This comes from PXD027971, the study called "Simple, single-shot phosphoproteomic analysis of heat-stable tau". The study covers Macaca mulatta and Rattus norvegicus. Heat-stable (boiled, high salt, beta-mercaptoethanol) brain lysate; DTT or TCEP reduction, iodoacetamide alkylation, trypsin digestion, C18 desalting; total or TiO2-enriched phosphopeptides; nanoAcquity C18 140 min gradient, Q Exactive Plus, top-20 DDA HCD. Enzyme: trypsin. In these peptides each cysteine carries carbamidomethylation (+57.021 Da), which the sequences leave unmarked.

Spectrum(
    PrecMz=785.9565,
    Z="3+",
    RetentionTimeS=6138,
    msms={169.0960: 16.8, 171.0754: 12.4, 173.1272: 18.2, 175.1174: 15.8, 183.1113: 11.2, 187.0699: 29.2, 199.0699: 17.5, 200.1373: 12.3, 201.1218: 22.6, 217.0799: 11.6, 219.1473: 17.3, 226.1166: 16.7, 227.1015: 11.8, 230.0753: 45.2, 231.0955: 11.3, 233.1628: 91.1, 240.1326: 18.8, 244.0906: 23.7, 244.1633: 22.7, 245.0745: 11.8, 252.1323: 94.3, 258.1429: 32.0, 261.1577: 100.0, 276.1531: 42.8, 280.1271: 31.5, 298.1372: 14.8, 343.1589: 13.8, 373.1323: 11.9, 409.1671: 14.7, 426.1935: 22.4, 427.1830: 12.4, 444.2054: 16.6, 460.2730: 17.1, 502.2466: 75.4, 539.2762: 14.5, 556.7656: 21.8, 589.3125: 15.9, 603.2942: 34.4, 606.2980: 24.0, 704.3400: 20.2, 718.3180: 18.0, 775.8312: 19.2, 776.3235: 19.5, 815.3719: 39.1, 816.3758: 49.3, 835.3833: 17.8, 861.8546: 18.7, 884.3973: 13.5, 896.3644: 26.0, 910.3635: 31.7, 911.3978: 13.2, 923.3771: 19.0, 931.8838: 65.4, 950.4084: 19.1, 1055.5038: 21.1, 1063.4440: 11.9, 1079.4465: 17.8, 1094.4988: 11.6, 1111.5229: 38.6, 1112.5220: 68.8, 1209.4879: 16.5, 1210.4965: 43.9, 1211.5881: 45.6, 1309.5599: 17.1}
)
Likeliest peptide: ES(+79.97)VAS(+79.97)GDDRAEEDMDEALEK
ID confidence: tentative, 50%
Other candidates: ES(+79.97)VAS(+79.97)GDDRAEEDMDEAIEK (tentative, 50%)
Measured neutral mass: 2354.848 Da
Fragment annotation (top candidate):
- 276.1531: y2
- 460.2730: y4
- 589.3125: y5
- 704.3400: y6
- 835.3833: y7
- 950.4084: y8
- 1079.4465: y9
- 718.3180: y12^2+
- 775.8312: y13^2+
- 861.8546: y15^2+
- 258.1429: y2-H2O
- 896.3644: y16-H3PO4^2+
- 931.8838: y17-H3PO4^2+
- 199.0699: b2-H3PO4
- 298.1372: b3-H3PO4